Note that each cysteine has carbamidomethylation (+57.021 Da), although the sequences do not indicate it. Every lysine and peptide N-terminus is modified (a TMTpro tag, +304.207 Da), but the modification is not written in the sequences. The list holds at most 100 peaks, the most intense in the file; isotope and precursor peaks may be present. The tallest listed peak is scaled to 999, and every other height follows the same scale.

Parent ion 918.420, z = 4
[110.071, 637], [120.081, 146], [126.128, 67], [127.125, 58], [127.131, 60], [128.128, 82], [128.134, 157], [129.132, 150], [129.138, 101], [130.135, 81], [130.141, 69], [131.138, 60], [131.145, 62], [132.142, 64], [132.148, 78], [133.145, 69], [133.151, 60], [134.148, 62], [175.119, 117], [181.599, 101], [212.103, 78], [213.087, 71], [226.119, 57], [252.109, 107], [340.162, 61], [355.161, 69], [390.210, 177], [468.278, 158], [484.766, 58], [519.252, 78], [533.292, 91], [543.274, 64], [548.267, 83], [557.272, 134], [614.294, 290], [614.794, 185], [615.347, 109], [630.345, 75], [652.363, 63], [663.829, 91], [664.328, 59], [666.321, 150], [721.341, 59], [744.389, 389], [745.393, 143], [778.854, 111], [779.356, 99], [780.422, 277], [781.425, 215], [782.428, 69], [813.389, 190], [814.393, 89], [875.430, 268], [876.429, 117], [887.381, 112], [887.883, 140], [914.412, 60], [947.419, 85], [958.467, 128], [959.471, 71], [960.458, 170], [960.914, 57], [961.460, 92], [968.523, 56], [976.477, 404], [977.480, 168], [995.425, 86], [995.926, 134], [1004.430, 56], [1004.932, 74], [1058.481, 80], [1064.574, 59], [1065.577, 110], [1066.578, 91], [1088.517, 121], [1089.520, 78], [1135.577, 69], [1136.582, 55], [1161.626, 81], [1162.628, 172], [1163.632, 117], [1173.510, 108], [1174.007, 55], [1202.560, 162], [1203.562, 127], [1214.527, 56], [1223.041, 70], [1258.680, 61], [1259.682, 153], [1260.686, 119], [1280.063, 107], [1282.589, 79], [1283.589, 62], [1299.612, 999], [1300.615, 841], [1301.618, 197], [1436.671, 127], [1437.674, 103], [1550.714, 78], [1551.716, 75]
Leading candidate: YFEMTHNVDDCGFSLNHPNQFFFESQR
Assignment confidence: 99%
Modified residues: only the fixed ones
Backbone bonds with an ion: 24 of 26
Protein: DNA primase large subunit (Prim2, P33610)
Residues: 427-453
Protein's organism: Mus musculus
Residues the ladder does not order: C11-G12, S25-Q26
Interpreted peaks: imm. H = 110.07 | imm. F = 120.08 | tag reporter = 126.13 | tag reporter = 127.13 | tag reporter = 127.13 | tag reporter = 128.13 | tag reporter = 128.13 | tag reporter = 129.13 | tag reporter = 129.14 | tag reporter = 130.14 | tag reporter = 130.14 | tag reporter = 131.14 | tag reporter = 131.15 | tag reporter = 132.14 | tag reporter = 132.15 | tag reporter = 133.15 | tag reporter = 133.15 | tag reporter = 134.15 | y(1) = 175.12 | int PN = 212.10 | int HN = 252.11 | int PNQ = 340.16 | y(3) = 390.21 | b(1) = 468.28 | y(4) = 519.25 | b(6)-H2O++ = 548.27 | b(6)++ = 557.27 | b(7)++ = 614.29 | b(7)++ isotope = 614.79 | b(2) = 615.35 | b(8)++ = 663.83 | b(8)++ isotope = 664.33 | y(5) = 666.32 | b(9)++ = 721.34 | b(3) = 744.39 | b(3) isotope = 745.39 | b(10)++ = 778.85 | b(10)++ isotope = 779.36 | y(6) = 813.39 | y(6) isotope = 814.39 | b(4) = 875.43 | b(4) isotope = 876.43 | b(12)++ = 887.38 | b(12)++ isotope = 887.88 | b(5)-H2O = 958.47 | b(5)-H2O isotope = 959.47 | y(7) = 960.46 | b(13)++ = 960.91 | y(7) isotope = 961.46 | b(5) = 976.48 | b(5) isotope = 977.48 | b(14)-H2O++ = 995.43 | b(14)-NH3++ = 995.93 | b(14)++ = 1004.43 | b(14)++ isotope = 1004.93 | y(8) = 1088.52 | y(8) isotope = 1089.52 | y(9) = 1202.56 | y(9) isotope = 1203.56 | y(10)-NH3 = 1282.59 | y(10)-NH3 isotope = 1283.59 | y(10) = 1299.61 | y(10) isotope = 1300.62 | y(10) 2nd isotope = 1301.62 | y(11) = 1436.67 | y(11) isotope = 1437.67 | y(12) = 1550.71 | y(12) isotope = 1551.72
Likely interfering peptide: EAFQPQEPDFPPPPPDLEQLR (3+), giving b(3) = 652.36 | b(4) = 780.42 | y(9) = 1064.57 | y(10) = 1161.63 | y(11) = 1258.68

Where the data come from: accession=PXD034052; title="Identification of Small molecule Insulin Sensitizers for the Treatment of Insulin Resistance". The sample under study is from Mus musculus. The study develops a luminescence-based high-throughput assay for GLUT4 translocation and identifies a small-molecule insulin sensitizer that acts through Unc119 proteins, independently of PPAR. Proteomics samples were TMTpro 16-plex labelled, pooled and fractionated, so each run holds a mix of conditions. Sample details: multiplex: pooled TMTpro-16plex channels of mixed experimental conditions. Proteolytic enzyme: trypsin. Tandem mass spectra were obtained on Orbitrap Eclipse by means of HCD fragmentation.